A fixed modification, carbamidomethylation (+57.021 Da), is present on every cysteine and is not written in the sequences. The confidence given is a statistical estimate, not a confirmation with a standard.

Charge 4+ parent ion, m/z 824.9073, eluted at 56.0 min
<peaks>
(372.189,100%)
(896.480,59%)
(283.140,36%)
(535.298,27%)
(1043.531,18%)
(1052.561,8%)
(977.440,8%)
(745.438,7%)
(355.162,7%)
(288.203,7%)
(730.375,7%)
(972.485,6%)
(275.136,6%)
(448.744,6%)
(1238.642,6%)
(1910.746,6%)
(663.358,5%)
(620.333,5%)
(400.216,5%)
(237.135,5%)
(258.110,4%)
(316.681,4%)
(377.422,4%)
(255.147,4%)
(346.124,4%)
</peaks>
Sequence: VHGQLPLYGM(ox)TIEESEEEWGVPHCLTLR
Est. probability: 0.90
Runners-up: none close
Mass error: +10.9 ppm; Share of listed intensity explained: 41%; Cleavages seen: 9 of 27; Source protein: FERM, ARHGEF and pleckstrin domain-containing protein 1 (Farp1, F8VPU2); Position in protein: 804-831; Taxon: Mus musculus; Precursor neutral mass: 3295.600 Da; Residues whose order the peaks leave open: V1-H2, G3-L5, Y8-E18, G20-V21, H23-T26, L27-R28
What each peak is:
<peaks>
(372.189,100%) ?
(896.480,59%) y7+
(283.140,36%) ?
(535.298,27%) b5+
(1043.531,18%) ?
(1052.561,8%) y9+
(977.440,8%) y16-NH3++
(745.438,7%) b7+
(355.162,7%) ?
(288.203,7%) y2+
(730.375,7%) ?
(972.485,6%) ?
(275.136,6%) ?
(448.744,6%) y7++
(1238.642,6%) y10+
(1910.746,6%) ?
(663.358,5%) ?
(620.333,5%) ?
(400.216,5%) y6++
(237.135,5%) b2+
(258.110,4%) ?
(316.681,4%) b6++
(377.422,4%) ?
(255.147,4%) ?
(346.124,4%) internal EES
</peaks>

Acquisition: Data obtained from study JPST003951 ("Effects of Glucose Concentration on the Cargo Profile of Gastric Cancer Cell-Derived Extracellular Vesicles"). The specimen is from Mus musculus. Cleaved with trypsin. The experiment used Q Exactive as its mass spectrometer.